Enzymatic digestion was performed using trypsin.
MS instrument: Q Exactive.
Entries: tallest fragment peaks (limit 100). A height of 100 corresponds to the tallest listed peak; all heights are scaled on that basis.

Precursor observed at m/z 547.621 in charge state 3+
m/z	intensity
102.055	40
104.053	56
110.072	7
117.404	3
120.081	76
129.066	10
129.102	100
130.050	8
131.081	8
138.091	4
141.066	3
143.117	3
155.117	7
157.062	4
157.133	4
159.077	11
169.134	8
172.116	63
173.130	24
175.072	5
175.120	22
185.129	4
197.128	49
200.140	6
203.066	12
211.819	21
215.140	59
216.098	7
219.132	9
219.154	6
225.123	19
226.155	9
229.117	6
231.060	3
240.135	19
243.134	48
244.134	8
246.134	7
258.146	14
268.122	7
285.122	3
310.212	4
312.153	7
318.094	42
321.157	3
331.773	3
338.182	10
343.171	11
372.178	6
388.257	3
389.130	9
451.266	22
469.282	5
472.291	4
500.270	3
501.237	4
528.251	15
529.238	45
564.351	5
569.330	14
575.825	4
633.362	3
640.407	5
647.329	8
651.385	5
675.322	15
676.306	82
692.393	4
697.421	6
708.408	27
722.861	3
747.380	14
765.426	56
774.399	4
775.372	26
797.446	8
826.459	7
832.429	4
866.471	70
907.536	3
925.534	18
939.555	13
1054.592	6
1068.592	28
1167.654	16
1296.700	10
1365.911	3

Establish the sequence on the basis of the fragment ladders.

The precursor sits at m/z 547.621 with charge 3+, so the neutral mass is 1639.841 Da.

y-ion ladder, read starting at the C-terminus, from H2O plus a proton (19.018):
y1 175.120: +156.102 = R
y2 338.182: +163.062 = Y
y3 451.266: +113.084 = L/I
y4 564.351: +113.085 = L/I
y5 651.385: +87.034 = S
y6 708.408: +57.023 = G
y7 765.426: +57.018 = G
y8 866.471: +101.045 = T
Gap from the last y ion to MH+: 774.38 = residues not identified by this step

The b ions, taken from the N-terminus, build up from a proton (1.007):
b 343.171: +342.164 = a gap, perhaps R + W
b 529.238: +186.067 = a gap, perhaps W, or A + D, or E + G
b 676.306: +147.068 = F
b 775.372: +99.066 = V

That gives <gap 342.164><gap 186.067>FVTGGSLLYR; these steps do not settle the rest. L stands for leucine or isoleucine, which have the same mass.

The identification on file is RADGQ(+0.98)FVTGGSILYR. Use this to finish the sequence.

342.164 Da is RAD, whose residues add up to 342.165.
186.067 Da is GQ(+0.98), whose residues add up to 186.064.
The peptide's calculated mass is 1639.832 Da.

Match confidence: 85%
Competing matches: RADGQFVTGGSILYR isolated at M+1	15%
Assigned peaks (best match): 120.08 -> immonium F, 175.12 -> y1, 216.10 -> internal TGG, 240.14 -> internal VTG-H2O, 258.15 -> internal VTG, 321.16 -> y2-NH3, 338.18 -> y2, 343.17 -> b3, 451.27 -> y3, 529.24 -> b5, 564.35 -> y4, 633.36 -> y5-H2O, 651.39 -> y5, 676.31 -> b6, 708.41 -> y6, 747.38 -> a7, 765.43 -> y7, 775.37 -> b7, 866.47 -> y8